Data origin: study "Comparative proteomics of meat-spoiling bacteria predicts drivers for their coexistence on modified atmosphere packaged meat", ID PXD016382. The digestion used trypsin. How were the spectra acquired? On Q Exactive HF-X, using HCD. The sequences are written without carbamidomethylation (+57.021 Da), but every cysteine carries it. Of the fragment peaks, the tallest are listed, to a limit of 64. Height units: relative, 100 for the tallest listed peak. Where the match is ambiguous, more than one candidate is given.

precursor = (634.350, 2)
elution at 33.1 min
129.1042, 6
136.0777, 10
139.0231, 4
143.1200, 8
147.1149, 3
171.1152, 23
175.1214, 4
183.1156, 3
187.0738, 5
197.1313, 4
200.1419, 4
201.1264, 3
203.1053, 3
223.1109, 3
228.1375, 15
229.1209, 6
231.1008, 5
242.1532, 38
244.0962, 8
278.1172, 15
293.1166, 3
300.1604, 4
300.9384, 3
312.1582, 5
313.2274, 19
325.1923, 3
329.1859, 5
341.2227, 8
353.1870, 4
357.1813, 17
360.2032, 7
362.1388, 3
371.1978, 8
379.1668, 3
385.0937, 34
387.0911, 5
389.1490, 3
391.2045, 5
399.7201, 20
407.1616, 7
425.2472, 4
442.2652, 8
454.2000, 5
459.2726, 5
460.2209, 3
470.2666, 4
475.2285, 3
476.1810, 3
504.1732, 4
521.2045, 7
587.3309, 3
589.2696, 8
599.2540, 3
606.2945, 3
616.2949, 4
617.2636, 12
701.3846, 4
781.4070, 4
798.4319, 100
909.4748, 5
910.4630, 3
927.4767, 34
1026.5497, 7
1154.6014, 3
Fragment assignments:
ion	m/z
y1 +R	175.1214
y3 +NA	360.2032
y4 +V	459.2726
y5 +Q	587.3309
y6 +N	701.3846
y7 +P	798.4319
y7++	399.7201
y8 +E	927.4767
y9 +V	1026.5497
y11 +GA	1154.6014
b2 +LG	171.1152
b3 +A	242.1532
b4 +V	341.2227
b5 +E	470.2666
y7-NH3	781.4070
y7-NH3++	391.2045
a2	143.1200
a4	313.2274
int. QV-CO	200.1419
int. VE-CO	201.1264
int. QV	228.1375
int. VE	229.1209
int. AVE	300.1604
int. GAVE	357.1813
Hits:
- LGAVEPNQVNAR (99%)
Modifications: none
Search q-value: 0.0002
Protein match: DUF916 and DUF3324 domain-containing protein (RAK27_13210, A0AAW9K4E7)
Residues: 195-206
Precursor neutral mass: 1266.685 Da